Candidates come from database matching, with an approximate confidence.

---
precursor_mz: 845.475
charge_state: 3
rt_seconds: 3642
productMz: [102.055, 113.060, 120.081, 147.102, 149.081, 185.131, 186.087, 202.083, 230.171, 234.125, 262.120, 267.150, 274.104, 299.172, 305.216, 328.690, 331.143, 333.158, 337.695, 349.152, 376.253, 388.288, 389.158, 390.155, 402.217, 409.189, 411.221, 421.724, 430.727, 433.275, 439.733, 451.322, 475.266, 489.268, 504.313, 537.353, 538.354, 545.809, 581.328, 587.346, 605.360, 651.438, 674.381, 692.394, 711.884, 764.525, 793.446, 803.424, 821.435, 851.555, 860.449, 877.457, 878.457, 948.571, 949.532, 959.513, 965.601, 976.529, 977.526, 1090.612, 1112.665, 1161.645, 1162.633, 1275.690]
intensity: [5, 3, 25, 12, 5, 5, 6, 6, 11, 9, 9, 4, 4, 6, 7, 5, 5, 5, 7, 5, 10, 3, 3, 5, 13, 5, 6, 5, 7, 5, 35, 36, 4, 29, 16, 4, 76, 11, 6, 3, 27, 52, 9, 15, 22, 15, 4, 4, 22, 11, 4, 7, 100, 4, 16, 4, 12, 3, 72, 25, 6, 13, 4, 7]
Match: (tmtpro)-AGATSEGVLANFFNSLLSK(tmtpro)
Confidence in the match: 0.99
Runners-up: none
Molecular formula: C102[13C]14H186N24[15N]4O34
Calculated mass: 2533.4037 Da
Explained intensity: 76%
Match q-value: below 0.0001
Source protein: Cytoplasmic dynein 1 light intermediate chain 1 (Dync1li1, Q8R1Q8)
Position in protein: 436-454
Taxon: Mus musculus
Precursor neutral mass: 2533.403 Da
Stretches of unproven order: none
Peak labels:
mz,ion
451.322,y1+
538.354,y2+
651.438,y3+
764.525,y4+
851.555,y5+
965.601,y6+
1112.665,y7+
376.253,b1+
433.275,b2+
504.313,b3+
605.360,b4+
692.394,b5+
821.435,b6+
878.457,b7+
977.526,b8+
1090.612,b9+
1161.645,b10+
1275.690,b11+
948.571,y6-NH3+
587.346,b4-H2O+
674.381,b5-H2O+
803.424,b6-H2O+
860.449,b7-H2O+
959.513,b8-H2O+
793.446,a6+
949.532,a8+
185.131,internal LA
186.087,internal AN
202.083,internal NS
234.125,internal NF-CO
262.120,internal NF
274.104,internal SEG
299.172,internal LAN
331.143,internal FNS-H2O
333.158,internal ANF
349.152,internal FNS
409.189,internal NFF
102.055,Imm-E
120.081,Imm-F
305.216,tag ion

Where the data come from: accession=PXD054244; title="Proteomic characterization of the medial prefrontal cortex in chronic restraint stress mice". The sample was prepared from Mus musculus. Sample conditions: material: medial prefrontal cortex. The digest was prepared with trypsin. The mass spectrometer was Orbitrap Fusion Lumos.